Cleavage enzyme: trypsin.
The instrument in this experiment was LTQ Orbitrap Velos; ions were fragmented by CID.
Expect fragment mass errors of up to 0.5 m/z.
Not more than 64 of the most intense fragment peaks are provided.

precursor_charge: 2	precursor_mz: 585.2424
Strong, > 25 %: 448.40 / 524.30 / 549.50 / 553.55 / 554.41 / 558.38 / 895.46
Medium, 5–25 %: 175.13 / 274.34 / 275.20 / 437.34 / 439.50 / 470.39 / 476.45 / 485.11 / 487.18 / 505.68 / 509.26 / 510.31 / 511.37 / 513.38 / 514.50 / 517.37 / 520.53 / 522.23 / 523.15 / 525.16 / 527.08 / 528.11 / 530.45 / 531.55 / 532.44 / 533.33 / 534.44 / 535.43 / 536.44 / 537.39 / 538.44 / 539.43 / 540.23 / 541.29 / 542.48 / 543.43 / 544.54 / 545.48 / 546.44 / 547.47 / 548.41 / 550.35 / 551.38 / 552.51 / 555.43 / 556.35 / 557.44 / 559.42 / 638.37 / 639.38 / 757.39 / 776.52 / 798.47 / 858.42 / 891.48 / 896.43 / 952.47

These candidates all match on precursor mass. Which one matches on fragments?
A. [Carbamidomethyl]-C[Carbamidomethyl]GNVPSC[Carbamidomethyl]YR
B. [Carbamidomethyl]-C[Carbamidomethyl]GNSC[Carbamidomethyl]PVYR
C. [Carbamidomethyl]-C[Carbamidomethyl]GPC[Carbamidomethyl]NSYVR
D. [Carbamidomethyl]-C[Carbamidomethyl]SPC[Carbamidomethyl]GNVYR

(C)

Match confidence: 90%
Peak labels: y7++ 448.40 | y7 895.46 | y4 524.30 | y5 638.37 | y4 M+1 525.16 | y3 437.34 | y8 952.47 | b2 275.20 | y6 798.47 | y2 274.34 | y5 M+1 639.38 | y1 175.13